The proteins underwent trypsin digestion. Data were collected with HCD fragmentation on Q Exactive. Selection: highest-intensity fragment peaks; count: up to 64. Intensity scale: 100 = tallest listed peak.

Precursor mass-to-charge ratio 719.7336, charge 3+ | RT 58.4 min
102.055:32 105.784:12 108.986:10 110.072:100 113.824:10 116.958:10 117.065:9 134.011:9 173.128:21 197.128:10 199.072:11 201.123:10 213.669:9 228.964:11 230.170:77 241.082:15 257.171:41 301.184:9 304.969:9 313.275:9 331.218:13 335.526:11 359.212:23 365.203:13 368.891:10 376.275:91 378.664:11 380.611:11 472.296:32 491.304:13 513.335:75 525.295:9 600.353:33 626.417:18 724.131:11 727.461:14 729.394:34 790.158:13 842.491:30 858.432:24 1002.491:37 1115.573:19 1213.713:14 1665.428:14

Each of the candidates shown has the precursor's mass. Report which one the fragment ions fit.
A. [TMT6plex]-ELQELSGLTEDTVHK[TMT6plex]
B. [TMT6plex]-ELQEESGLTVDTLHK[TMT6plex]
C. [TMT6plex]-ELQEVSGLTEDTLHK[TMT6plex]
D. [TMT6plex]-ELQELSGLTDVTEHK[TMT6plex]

Select B ([TMT6plex]-ELQEESGLTVDTLHK[TMT6plex]).

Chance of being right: 0.99
Fragment matches:
110.072: immonium H
376.275: y1
230.170: tag ion
513.335: y2
257.171: y2++
1002.491: b7
729.394: b4
600.353: b3
102.055: immonium E
472.296: b2
842.491: y5
858.432: b5
359.212: b1
173.128: internal TV-CO
1115.573: b8
626.417: y3
727.461: y4
331.218: a1
201.123: internal TV